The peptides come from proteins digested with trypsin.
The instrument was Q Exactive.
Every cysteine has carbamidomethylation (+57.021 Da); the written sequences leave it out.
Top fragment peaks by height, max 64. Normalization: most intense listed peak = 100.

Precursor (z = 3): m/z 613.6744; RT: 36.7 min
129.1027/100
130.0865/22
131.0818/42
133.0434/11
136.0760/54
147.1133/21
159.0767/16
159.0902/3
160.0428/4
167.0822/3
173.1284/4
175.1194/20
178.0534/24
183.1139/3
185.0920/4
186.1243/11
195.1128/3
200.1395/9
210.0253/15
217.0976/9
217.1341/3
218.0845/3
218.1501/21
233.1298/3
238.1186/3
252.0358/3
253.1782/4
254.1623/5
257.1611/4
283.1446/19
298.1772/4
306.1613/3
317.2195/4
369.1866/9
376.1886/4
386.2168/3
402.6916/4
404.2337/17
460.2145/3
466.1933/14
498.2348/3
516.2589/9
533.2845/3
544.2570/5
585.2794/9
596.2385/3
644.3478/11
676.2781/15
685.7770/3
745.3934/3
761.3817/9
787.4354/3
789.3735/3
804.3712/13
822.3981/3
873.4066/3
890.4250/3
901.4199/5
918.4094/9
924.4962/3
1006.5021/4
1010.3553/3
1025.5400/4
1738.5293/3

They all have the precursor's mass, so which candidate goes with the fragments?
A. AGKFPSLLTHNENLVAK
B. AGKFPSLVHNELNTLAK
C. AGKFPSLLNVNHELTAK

The answer is A, AGKFPSLLTHNENLVAK.

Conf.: high, 99%
Marked peaks: y(1) 147.1133 | y(2) 218.1501 | y(3) 317.2195 | y(7) 787.4354 | y(8) 924.4962 | y(9) 1025.5400 | b(3) 257.1611 | b(4) 404.2337 | y(1)-H2O 129.1027 | y(1)-NH3 130.0865 | y(2)-H2O 200.1395 | b(4)-H2O 386.2168